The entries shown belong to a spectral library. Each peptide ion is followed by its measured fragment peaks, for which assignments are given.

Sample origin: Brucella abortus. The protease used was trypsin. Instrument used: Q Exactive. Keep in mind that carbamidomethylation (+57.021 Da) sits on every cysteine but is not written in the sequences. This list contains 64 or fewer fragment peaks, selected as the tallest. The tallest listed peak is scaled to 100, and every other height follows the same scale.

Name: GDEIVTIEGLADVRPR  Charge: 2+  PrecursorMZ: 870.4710
527.342|100 y4
784.446|47 y14(2+)
302.099|31 b3
1226.684|27 y11
883.509|26 y8
415.184|24 b4
1012.557|21 y9
1209.652|20 y11-17
995.526|18 y9-17
272.172|16 y2
719.925|16 y13(2+)
861.460|15 parent-18(2+)
613.847|13 y11(2+)
710.373|12 b7-18
615.303|12 b6
1125.638|11 y10
663.385|11 y12(2+)
442.262|10 y8(2+)
866.491|9 y8-17
1308.717|9 y12-17
1325.756|9 y12
498.222|9
211.300|8
1108.611|8 y10-17
514.253|8 b5
243.134|7 int(EI)
510.318|7 y4-17
597.294|7 b6-18
173.056|7 b2
1468.764|5 b14
839.418|5 b8-18
611.308|4
1213.599|4 b12
387.189|4 a4
713.408|4 y6
848.449|4
371.241|4
304.115|3
642.378|3 y5
728.387|3 b7
775.438|3 y14-18(2+)
700.352|3
994.542|3 y9-18
428.274|3 y3
563.327|3 y10(2+)
1583.858|3
369.180|3
896.428|3
516.234|2
443.252|2 int(EIVT)
201.125|2 int(VT)
How sure: almost certain

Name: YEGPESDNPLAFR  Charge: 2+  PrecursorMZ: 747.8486
1202.583|100 y11
919.464|94 y8
603.363|74 y5
136.076|64 imm(Y)
265.119|62 a2
717.405|58 y6
223.145|41
573.284|41 y10(2+)
832.432|40 y7
1048.509|31 y9
322.200|28
1145.562|26 y10
393.230|25
1002.525|24
155.082|22 int(GP)
293.114|21 b2
601.796|19 y11(2+)
227.102|19 int(PE)
175.119|18 y1
127.087|17 int(GP-28)
284.123|17 int(EGP)
167.155|14
195.150|13
1030.492|13 y9-18
1001.517|13
1172.633|11
350.134|11 b3
592.795|10 y11-18(2+)
394.252|10
1331.622|8 y12
266.119|6
854.450|6
783.411|6
1101.573|5
486.185|5
492.318|5
202.087|5
429.162|5 int(PESD)
564.279|4 y10-18(2+)
120.082|4 imm(F)
211.144|4 int(PL)
199.109|4 int(PE-28)
866.445|4
729.842|4
1276.616|3
183.150|3 int(PL-28)
506.302|3
584.267|3
323.218|3
468.172|3
314.135|3 int(PES)
558.224|3 b5-18
256.131|3
How sure: almost certain

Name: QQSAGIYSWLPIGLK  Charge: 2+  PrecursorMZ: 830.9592
527.356|100 y5
1076.616|51 y9
455.189|34 b5-17
821.955|32 parent-18(2+)
913.552|25 y8
1246.720|23 y11
1404.794|21 y13
317.218|21 y3
240.098|19 b2-17
327.130|17 b3-17
398.167|15 b4-17
640.442|14 y6
309.120|14
146.092|13
1116.542|13 b10-18
129.076|13
826.519|13 y7
380.157|11
257.124|11 b2
239.114|10 b2-18
210.829|9
268.166|9 int(PIG)
381.247|8 int(LPIG)
1317.743|8
437.178|8
568.277|8 b6-17
147.113|8 y1
211.132|7
540.280|7
567.290|6 b6-18
353.257|6
216.098|6 int(QS)
1003.457|6 b9-18
128.082|6
730.346|6 b7-18
1189.699|6 y10
454.205|5 b5-18
326.145|5 b3-18
509.341|5
159.092|5 imm(W)
399.209|4
438.165|3
397.182|3 b4-18
550.263|3 int(IYSW)
344.157|3 b3
430.303|3 y4
419.171|2
370.173|2
143.118|2
260.198|2 y2
310.102|2
379.171|2
817.393|2 b8-18
522.266|2
985.456|2
352.163|2
813.439|2
136.076|2 imm(Y)
223.071|2
800.357|2
222.087|2
183.150|2
301.188|2
130.087|1 y1-17
How sure: almost certain

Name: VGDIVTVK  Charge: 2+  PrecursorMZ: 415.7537
731.432|100 y7
371.241|68
344.977|43
175.119|35
347.229|35 y3
557.299|31
147.113|25 y1
129.103|24 a2
674.413|24 y6
157.097|22 b2
446.296|22 y4
310.115|22
468.247|21
559.383|20 y5
136.076|19
186.124|19
201.124|17 int(VT)
286.141|17 int(GDI)
272.124|17 b3
130.087|16 y1-17
246.181|15 y2
567.313|14 b6-18
486.257|12
411.225|12
169.134|12
274.189|11
292.105|10
556.216|9
574.227|9
354.216|9
385.209|8 b4
229.119|8 int(DI)
378.178|7
187.072|7
473.182|7
159.077|7
730.429|7
357.212|7 y7-18(2+)
312.642|6
324.146|6
328.189|6 int(DIV)
482.279|6
296.176|4
558.309|4
539.301|4
158.093|4
170.046|4
197.129|4
428.285|4 y4-18
173.129|3 int(VT-28)
282.182|3
183.114|3 int(VT-18)
713.420|3 y7-18
461.249|3
257.163|3
330.163|3
429.232|3 int(DIVT)
510.294|3
601.261|3
692.359|3
489.288|3
298.646|3
297.155|3
500.284|3
How sure: almost certain

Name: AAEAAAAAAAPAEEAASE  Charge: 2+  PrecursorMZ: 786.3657
556.275|100 b7
627.312|97 b8
485.237|91 b6
427.194|85
698.350|84 b9
235.093|75 y2
803.345|65 y8
414.199|60 b5
498.212|59
298.141|58 int(PAE)
569.253|55
356.194|47
343.163|45 b4
272.124|42 b3
640.294|41
369.178|40 int(APAE)
711.328|35
285.156|35 int(AAAA)
440.214|34
148.061|32 y1
782.371|31
511.252|30
143.082|28 b2
769.387|28 b10
214.119|26 int(AAA)
201.087|25 int(AE)
169.097|23 int(AP)
396.188|22 b5-18
325.151|21 b4-18
874.372|20
582.288|20
853.400|20
656.291|18
311.172|17 int(AAAP)
467.225|17 b6-18
386.205|17 a5
217.083|16 y2-18
528.279|15 a7
804.337|15
653.323|14
538.263|14 b7-18
306.129|13 y3
211.307|12
541.261|8
330.132|8 int(AEE)
480.210|7
924.446|7
457.242|7 a6
328.199|7
401.169|7 int(AEEA)
428.183|7
382.211|6
240.134|6 int(AAP)
359.158|6 y4-18
351.167|6
409.170|6
680.335|6 b9-18
609.300|5 b8-18
856.377|5 y9-18
709.315|5
638.271|5
612.299|5
693.326|5
257.161|5
How sure: almost certain